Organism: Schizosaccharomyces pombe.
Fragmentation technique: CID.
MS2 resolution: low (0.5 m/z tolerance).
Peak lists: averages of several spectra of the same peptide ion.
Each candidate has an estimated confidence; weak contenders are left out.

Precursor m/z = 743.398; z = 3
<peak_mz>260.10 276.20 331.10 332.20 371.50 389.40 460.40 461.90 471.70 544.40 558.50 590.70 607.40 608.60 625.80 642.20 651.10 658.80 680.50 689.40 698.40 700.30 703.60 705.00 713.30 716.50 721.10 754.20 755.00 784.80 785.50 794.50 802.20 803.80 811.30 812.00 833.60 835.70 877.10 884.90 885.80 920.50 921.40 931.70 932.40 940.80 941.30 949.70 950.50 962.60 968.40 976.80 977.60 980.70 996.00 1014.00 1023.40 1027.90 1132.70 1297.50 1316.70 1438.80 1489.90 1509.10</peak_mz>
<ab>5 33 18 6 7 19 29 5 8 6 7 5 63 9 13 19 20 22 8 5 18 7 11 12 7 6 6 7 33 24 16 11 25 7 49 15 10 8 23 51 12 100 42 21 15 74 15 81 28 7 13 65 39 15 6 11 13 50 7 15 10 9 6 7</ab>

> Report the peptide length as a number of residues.
The peptide has 20 residues.

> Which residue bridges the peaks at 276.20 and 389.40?
Observed 113.20, residue mass 113.08, matched to leucine or isoleucine (L/I).

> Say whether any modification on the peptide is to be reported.
No reportable modification.

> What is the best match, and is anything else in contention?
NSEPLTPEDIAEVILFALTR
Probability: 99%

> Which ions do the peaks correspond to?
276.20 (y2), 331.10 (b3), 389.40 (y3), 460.40 (y4), 607.40 (y5), 608.60 (y5 13C), 642.20 (b6), 689.40 (b13-H2O^2+), 698.40 (b13^2+), 755.00 (b14^2+), 811.30 (b15^2+), 833.60 (y7), 835.70 (y15-H2O^2+), 884.90 (b16^2+), 920.50 (b17^2+), 932.40 (y8), 940.80 (y17-H2O^2+), 949.70 (y17^2+), 976.80 (b18^2+), 1014.00 (y18^2+), 1027.90 (b19^2+), 1132.70 (y10), 1489.90 (y13)

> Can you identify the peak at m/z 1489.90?
The signal at m/z 1489.90 is annotated y13: the last 13 residues (EDIAEVILFALTR), charge 1+.

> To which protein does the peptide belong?
NADP-dependent 3-hydroxy acid dehydrogenase (SPAC521.03, Q9P7B4), residues 213 to 232.